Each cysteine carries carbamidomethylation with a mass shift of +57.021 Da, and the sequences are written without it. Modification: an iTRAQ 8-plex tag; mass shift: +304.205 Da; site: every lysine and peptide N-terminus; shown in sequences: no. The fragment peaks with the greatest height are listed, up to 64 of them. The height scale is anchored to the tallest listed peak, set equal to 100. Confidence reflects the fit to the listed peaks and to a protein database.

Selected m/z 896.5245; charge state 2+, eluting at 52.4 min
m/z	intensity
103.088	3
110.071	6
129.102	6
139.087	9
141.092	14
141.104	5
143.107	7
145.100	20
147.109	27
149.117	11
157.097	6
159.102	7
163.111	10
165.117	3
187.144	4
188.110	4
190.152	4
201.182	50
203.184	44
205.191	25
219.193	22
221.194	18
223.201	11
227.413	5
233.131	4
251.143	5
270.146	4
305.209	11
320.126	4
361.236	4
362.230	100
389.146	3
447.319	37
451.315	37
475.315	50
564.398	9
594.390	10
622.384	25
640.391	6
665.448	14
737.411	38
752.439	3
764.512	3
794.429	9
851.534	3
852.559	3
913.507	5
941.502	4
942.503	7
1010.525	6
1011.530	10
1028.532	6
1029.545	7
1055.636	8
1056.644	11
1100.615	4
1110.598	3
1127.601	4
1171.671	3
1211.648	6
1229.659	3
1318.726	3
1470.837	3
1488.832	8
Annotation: 451.315 (y1 +K); 564.398 (y2 +L); 665.448 (y3 +T); 764.512 (y4 +V); 851.534 (y5 +S); 1055.636 (y7 +GF); 362.230 (b1 +G); 475.315 (b2 +I); 622.384 (b3 +F); 737.411 (b4 +N[Deamidated]); 794.429 (b5 +G); 941.502 (b6 +F); 1028.532 (b7 +S); 1127.601 (b8 +V); 1010.525 (b7-H2O); 447.319 (a2); 594.390 (a3); 913.507 (a6); 305.209 (cleaved tag)
Best hit: GIFN[Deamidated]GFSVTLK
Conf.: 0.99
PTMs: deamidation on N4 | Theoretical neutral mass: 1791.0392 Da | Bond coverage: 10 of 10 | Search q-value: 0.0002 | Source protein: Solute carrier family 25 member 3 (SLC25A3, A0A452G9E1) | Species: Capra hircus | Precursor neutral mass: 1791.034 Da | Residues whose order the peaks leave open: none

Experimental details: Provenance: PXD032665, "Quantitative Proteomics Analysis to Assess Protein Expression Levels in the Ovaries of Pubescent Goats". The sample material stems from Capra hircus. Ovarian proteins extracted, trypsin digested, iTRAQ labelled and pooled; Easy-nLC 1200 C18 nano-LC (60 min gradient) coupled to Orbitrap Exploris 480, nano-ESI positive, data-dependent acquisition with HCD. Experimental condition: strain: Anhui white goat; material: ovary; itraq mix: prepubertal and pubertal ovaries. Digestion was done with trypsin.